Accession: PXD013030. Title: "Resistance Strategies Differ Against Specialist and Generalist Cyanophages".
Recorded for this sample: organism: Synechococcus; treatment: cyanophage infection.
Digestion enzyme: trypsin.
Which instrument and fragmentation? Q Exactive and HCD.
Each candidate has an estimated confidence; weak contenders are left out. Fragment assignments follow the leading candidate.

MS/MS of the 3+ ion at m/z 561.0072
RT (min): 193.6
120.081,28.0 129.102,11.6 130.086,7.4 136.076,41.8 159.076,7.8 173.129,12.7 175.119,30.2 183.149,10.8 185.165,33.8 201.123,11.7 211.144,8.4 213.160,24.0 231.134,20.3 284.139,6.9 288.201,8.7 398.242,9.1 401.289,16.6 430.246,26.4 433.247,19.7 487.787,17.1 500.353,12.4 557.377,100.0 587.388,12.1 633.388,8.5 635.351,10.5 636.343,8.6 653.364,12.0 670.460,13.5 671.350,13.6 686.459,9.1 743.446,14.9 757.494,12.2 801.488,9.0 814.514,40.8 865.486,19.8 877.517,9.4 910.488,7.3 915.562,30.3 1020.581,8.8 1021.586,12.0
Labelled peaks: {"175.119": "y1+ +R", "288.201": "y2+ +I", "401.289": "y3+ +I", "500.353": "y4+ +V", "557.377": "y5+ +G", "670.460": "y6+ +I", "757.494": "y7+ +S", "814.514": "y8+ +G", "915.562": "y9+ +T", "213.160": "b2+ +IV", "398.242": "b4+ +AN", "653.364": "b7+ +PGT", "633.388": "y13-H2O++", "635.351": "b7-H2O+", "185.165": "a2+", "159.076": "int GT", "173.129": "int SI-CO", "201.123": "int SI"}
Candidate: IVANPGTITGSIGVIIR, 50% / IVANPGTITGSIGVILR, 50%
Mass alone cannot separate the I and L versions.
Observed mass: 1680.000 Da